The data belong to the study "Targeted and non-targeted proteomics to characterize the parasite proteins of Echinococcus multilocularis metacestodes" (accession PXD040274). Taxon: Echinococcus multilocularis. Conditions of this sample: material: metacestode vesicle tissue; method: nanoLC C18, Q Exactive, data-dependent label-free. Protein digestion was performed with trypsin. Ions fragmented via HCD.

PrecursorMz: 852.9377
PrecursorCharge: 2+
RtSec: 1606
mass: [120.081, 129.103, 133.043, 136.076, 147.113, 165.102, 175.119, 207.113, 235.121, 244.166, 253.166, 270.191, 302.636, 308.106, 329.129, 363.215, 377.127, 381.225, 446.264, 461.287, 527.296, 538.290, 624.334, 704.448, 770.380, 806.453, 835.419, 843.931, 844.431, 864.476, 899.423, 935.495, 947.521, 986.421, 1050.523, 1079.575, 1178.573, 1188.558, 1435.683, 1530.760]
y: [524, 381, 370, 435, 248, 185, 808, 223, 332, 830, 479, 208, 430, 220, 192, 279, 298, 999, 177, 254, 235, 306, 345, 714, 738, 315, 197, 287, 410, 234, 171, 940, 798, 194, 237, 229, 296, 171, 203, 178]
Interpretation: LRQEQDEAFAASLAR (confidence 0.99)
Formula: C72H117N23O25
Mass error: +1.0 ppm
Explained intensity: 48%
Protein match: FAS associated factor 2 (EmuJ_001033500, A0A068YK11)
Protein's organism: Echinococcus multilocularis
Precursor neutral mass: 1703.861 Da
Stretches of unproven order: L1-R2, Q3-E4, A8-A10, A11-A14
Peak assignments: 120.081 -> immonium F | 175.119 -> y1 | 253.166 -> b2-NH3 | 270.191 -> b2 | 381.225 -> b3-NH3 | 527.296 -> b4 | 770.380 -> b6 | 806.453 -> y8 | 843.931 -> precursor-H2O++ | 844.431 -> precursor-NH3++ | 899.423 -> b7 | 935.495 -> y9 | 1050.523 -> y10 | 1178.573 -> y11 | 1188.558 -> b10 | 1435.683 -> y13 | 1530.760 -> b14